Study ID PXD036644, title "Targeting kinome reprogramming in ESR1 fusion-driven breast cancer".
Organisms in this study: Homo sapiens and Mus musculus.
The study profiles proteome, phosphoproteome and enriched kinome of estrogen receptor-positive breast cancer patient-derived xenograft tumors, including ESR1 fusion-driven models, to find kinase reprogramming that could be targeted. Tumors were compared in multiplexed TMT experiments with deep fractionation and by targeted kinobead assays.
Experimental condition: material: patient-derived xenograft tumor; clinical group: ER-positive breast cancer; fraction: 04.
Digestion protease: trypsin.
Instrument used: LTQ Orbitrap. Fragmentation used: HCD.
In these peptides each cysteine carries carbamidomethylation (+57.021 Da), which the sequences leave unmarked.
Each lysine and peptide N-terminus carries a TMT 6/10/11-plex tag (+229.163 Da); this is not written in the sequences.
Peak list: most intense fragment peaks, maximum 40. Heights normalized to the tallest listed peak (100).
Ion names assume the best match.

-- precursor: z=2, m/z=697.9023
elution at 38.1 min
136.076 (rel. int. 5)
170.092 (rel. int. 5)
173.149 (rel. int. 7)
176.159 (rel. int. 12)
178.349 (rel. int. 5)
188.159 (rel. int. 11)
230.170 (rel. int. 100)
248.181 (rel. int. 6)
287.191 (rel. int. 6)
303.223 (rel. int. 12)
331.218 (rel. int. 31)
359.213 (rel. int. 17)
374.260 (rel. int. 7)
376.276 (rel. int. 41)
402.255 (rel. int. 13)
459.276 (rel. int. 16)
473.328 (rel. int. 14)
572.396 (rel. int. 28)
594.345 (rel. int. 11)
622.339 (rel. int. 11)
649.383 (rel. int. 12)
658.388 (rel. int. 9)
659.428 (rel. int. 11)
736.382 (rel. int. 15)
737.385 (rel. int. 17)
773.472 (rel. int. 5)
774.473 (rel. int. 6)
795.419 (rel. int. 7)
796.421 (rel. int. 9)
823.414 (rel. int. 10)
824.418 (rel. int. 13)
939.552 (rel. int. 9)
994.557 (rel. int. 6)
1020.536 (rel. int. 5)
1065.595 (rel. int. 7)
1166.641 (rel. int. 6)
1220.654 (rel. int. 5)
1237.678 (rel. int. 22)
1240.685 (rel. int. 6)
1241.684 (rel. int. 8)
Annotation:
* 230.170 = tag ion
* 376.276 = y1
* 331.218 = b1
* 572.396 = y3
* 459.276 = b3
* 736.382 = b5
* 402.255 = b2
* 303.223 = a1
* 622.339 = b4
* 594.345 = a4
* 659.428 = y4
* 823.414 = b6
* 374.260 = a2
* 795.419 = a6
* 136.076 = imm Y
* 773.472 = y5
Candidates:
1. TAGYNSPVK [99%]
Mods: only the fixed ones | Molecular formula: C57[13C]8H105N13[15N]2O18 | Error: -5.1 ppm | Intensity explained: 59% | Backbone bonds with an ion: 7 of 8 | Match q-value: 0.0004 | Source protein: Heme-binding protein 2 (HEBP2, Q9Y5Z4) | Species: Homo sapiens | Measured neutral mass: 1393.790 Da | Order not shown by the fragments: P7-V8